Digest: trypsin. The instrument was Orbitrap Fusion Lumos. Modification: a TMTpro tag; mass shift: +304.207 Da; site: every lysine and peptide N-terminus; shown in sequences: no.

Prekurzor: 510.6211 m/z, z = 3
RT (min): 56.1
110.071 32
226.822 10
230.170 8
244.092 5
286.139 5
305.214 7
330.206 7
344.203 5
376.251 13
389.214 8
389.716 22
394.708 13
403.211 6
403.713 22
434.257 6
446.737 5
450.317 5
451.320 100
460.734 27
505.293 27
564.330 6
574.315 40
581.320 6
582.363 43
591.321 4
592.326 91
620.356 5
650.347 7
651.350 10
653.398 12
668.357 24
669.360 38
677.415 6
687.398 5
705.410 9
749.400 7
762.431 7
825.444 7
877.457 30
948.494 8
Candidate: AESIGDAMK
Chance of being right: 99%
Alternative assignments: nothing close
PTMs: only the fixed ones | Molecular formula: C53[13C]14H114N12[15N]4O21S | Calculated monoisotopic mass: 1528.8416 Da | Precursor mass error: -0.1 ppm | Intensity explained: 60% | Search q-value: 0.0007 | Order not fixed by the main ion series: none
Assigned peaks: 244.092 GDA internal, 286.139 IGD internal, 305.214 cleaved tag, 376.251 b1, 451.320 y1, 505.293 b2, 564.330 a3, 574.315 b3-H2O, 582.363 y2, 592.326 b3, 653.398 y3, 677.415 a4, 687.398 b4-H2O, 705.410 b4, 762.431 b5, 825.444 y5, 877.457 b6, 948.494 b7